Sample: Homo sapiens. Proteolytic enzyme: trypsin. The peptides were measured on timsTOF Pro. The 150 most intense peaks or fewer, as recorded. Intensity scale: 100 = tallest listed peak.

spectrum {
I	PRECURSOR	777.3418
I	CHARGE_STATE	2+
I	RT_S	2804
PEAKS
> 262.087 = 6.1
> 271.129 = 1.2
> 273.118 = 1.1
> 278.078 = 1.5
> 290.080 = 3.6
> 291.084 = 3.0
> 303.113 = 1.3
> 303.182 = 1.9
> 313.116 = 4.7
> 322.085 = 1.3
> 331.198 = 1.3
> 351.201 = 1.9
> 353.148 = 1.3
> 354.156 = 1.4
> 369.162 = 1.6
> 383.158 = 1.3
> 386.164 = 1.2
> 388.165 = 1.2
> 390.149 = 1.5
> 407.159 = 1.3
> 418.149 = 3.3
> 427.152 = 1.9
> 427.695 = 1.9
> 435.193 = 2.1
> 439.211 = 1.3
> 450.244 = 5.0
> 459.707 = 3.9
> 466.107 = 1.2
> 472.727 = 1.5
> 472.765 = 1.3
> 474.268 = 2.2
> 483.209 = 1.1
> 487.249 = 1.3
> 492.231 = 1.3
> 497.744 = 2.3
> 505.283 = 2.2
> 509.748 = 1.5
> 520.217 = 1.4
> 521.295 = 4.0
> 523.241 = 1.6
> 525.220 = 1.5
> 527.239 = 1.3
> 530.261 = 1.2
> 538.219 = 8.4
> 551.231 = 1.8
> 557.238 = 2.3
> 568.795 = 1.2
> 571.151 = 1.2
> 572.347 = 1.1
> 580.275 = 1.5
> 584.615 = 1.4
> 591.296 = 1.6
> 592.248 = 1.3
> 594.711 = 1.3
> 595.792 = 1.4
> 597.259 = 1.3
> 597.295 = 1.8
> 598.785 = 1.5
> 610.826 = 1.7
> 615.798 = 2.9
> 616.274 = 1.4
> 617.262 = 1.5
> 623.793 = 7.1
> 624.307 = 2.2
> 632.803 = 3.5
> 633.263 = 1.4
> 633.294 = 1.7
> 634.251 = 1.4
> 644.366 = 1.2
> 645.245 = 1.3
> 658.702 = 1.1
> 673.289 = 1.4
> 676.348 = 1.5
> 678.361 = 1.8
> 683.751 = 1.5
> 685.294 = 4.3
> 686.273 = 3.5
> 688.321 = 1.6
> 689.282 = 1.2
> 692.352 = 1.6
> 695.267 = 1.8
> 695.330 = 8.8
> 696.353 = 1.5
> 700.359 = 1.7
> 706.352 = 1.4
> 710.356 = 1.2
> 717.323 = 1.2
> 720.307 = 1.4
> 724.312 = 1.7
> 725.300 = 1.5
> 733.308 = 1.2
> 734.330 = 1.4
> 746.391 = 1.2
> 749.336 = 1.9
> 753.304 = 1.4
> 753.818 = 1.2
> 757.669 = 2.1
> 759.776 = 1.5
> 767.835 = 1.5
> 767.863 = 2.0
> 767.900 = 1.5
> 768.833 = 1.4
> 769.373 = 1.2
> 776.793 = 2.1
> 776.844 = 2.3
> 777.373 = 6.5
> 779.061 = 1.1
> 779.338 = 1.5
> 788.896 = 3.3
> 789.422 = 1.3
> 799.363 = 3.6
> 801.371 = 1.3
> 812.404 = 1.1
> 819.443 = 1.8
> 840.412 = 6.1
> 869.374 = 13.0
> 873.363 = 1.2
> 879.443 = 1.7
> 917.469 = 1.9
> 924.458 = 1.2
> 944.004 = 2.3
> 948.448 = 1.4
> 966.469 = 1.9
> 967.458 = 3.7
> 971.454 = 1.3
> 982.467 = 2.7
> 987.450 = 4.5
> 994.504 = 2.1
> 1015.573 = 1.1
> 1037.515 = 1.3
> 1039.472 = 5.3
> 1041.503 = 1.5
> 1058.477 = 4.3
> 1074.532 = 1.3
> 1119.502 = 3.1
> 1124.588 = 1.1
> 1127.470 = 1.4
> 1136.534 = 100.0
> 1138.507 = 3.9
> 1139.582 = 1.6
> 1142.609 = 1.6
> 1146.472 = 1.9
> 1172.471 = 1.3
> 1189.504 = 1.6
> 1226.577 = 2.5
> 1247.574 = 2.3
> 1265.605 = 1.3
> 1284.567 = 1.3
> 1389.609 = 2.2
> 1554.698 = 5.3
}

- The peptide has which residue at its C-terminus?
  Arginine (R)

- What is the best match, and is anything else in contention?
  #1 DC(pam)QPGLC(pam)C(pam)AFQR	99%

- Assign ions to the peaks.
  m/z 303.182: y2
m/z 450.244: y3
m/z 695.330: y5
m/z 869.374: y6
m/z 435.193: y6^2+
m/z 982.467: y7
m/z 1039.472: y8
m/z 1136.534: y9
m/z 632.803: y10^2+
m/z 290.080: b2
m/z 685.294: b6
m/z 1119.502: y9-NH3
m/z 1247.574: y10-NH3
m/z 262.087: a2
m/z 390.149: a3
m/z 303.113: int(C(pam)Q)